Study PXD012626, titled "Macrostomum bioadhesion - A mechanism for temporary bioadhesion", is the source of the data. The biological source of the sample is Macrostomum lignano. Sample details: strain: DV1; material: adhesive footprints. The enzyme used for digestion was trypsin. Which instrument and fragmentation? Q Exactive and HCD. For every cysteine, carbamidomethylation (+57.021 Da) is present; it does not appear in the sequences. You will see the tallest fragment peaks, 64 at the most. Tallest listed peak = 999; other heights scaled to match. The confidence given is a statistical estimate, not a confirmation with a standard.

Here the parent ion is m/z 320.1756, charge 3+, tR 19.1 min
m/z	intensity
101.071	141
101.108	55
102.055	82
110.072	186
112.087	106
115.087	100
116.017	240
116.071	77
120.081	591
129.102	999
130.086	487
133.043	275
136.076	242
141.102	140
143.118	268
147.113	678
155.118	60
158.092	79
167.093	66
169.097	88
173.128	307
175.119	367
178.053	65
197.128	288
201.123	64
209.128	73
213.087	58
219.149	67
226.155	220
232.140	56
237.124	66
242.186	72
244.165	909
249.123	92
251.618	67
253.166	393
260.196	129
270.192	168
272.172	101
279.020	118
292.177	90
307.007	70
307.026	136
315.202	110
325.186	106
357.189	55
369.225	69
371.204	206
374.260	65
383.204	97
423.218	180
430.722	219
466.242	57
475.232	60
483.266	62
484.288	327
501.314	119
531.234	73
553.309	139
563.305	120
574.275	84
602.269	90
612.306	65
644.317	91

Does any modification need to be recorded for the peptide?
Modifications to report: none.

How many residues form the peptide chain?
Peptide length = 8 residues.

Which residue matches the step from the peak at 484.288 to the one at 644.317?
The match is cysteine (C) with carbamidomethylation: gap 160.029, residue mass 160.031.

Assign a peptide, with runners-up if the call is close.
IRVDCAPK (confidence 0.99)

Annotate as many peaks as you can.
101.108 -> immonium K, 112.087 -> immonium R-NH3, 129.102 -> y1-H2O, 130.086 -> y1-NH3, 133.043 -> immonium C(cam), 147.113 -> y1, 226.155 -> y2-H2O, 244.165 -> y2, 253.166 -> b2-NH3, 270.192 -> b2, 315.202 -> y3, 371.204 -> int. RVD, 423.218 -> y7++, 475.232 -> y4, 484.288 -> b4, 531.234 -> int. RVDC, 644.317 -> b5

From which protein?
VWFD domain-containing protein (BOX15_Mlig026350g1, A0A267GUZ7), residues 1536 to 1543 (not unique: other genes encoding it, 3).